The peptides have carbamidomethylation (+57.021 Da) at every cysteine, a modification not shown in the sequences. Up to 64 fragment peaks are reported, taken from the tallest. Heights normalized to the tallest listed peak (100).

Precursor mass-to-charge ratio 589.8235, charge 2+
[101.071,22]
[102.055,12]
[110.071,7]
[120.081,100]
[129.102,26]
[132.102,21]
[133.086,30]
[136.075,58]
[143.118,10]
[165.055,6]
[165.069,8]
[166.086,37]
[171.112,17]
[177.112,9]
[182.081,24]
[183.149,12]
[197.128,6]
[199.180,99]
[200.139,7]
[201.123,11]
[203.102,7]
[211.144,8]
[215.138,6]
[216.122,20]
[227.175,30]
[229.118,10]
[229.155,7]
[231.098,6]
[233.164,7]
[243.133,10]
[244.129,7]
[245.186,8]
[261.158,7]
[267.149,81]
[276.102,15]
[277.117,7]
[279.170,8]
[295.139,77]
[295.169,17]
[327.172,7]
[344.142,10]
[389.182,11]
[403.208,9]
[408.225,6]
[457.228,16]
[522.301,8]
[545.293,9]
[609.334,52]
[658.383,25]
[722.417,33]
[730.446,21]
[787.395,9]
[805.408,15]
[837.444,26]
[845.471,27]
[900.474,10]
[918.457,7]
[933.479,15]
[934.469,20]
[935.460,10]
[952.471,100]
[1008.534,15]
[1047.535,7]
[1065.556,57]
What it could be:
#1 LLDDISSRIF	99%
Mods: none
Formula: C53H87N13O17
Share of listed intensity explained: 46%
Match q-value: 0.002
Taxon: Homo sapiens
Annotation:
m/z 120.08: immonium F
m/z 166.09: y1
m/z 199.18: a2
m/z 201.12: internal IS
m/z 227.18: b2
m/z 229.12: internal LD
m/z 261.16: y2-H2O
m/z 279.17: y2
m/z 344.14: internal LDD
m/z 457.23: b4
m/z 522.30: y4
m/z 609.33: y5
m/z 722.42: y6
m/z 837.44: y7
m/z 900.47: b8
m/z 934.47: y8-H2O
m/z 952.47: y8
m/z 1047.54: y9-H2O
m/z 1065.56: y9

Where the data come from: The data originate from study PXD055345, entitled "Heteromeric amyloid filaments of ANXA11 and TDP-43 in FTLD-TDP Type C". Origin (species): Homo sapiens. The sample: material: prefrontal cortex, sarkosyl-insoluble filament extract; clinical group: FTLD-TDP type C; extract: sarkosyl-insoluble, chymotrypsin digest; fraction: 4. Proteolysis was carried out with chymotrypsin. The measurements used Q Exactive Plus as the mass spectrometer and HCD for fragmentation.